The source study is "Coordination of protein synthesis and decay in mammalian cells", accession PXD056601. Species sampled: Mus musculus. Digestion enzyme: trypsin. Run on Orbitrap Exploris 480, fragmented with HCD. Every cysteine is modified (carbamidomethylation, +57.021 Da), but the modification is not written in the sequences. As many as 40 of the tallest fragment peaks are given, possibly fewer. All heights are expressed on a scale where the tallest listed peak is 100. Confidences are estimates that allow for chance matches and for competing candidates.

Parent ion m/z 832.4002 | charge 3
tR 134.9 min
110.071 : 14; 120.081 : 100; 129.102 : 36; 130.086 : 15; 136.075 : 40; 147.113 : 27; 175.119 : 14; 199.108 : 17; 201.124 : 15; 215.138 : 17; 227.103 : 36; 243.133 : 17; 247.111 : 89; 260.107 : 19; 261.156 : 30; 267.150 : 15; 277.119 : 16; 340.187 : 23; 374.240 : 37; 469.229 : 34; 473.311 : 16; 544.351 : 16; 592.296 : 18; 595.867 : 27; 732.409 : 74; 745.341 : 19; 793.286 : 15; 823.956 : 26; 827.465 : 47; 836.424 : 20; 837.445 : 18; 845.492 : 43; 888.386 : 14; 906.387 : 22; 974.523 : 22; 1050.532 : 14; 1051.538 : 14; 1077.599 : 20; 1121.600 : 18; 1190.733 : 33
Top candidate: SETCSVEIPELEFELGMAVLGGK 0.90
Modifications: only the fixed ones
Chemical formula: C108H175N25O38S2
Calculated mass: 2494.1971 Da
Share of listed intensity explained: 49%
Backbone bonds with an ion: 9 of 22
Protein's organism: Mus musculus
Order not fixed by the main ion series: S1-I8, P9-E12, F13-E14, G16-M17
Explained peaks: y1 147.113, y3 261.156, y4 374.240, y5 473.311, y6 544.351, y8 732.409, y9 845.492, y11 1121.600, b8 906.387, y1-H2O 129.102, y1-NH3 130.086, b8-H2O 888.386, int. GMA 260.107, int. EIP 340.187, int. EIPE 469.229, int. PELEFE 745.341, immonium F 120.081